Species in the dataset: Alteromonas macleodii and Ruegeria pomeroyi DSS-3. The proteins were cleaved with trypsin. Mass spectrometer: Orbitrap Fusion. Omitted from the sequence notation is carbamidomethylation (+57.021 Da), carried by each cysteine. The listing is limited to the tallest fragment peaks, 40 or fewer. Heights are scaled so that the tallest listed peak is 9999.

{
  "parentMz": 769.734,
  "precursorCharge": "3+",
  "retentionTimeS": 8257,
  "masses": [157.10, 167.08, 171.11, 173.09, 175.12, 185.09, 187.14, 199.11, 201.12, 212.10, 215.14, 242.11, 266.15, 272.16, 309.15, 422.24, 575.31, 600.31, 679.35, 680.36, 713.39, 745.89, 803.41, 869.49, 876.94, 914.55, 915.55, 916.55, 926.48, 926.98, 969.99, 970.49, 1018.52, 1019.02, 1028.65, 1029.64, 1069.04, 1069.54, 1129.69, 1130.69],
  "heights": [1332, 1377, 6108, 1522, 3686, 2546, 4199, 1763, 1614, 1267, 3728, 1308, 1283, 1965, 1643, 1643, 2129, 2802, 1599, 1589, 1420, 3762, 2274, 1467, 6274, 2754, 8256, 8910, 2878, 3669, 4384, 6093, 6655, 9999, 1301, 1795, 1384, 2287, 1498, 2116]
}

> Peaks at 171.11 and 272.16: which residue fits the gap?
Gap of 101.05 observed, consistent with residue mass 101.05 for threonine (T).

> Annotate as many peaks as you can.
171.11	b(2)
175.12	y(1)
272.16	b(3)
575.31	y(5)
679.35	y(18)^3+
745.89	y(13)^2+
803.41	y(14)^2+
876.94	y(15)^2+
926.48	y(16)^2+
926.98	y(16)^2+ M+1
969.99	y(17)^2+
970.49	y(17)^2+ M+1
1018.52	y(18)^2+
1019.02	y(18)^2+ M+1
1069.04	y(19)^2+
1069.54	y(19)^2+ M+1

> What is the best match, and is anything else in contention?
AVTPSVFDMMLVLGRDESLAR 0.99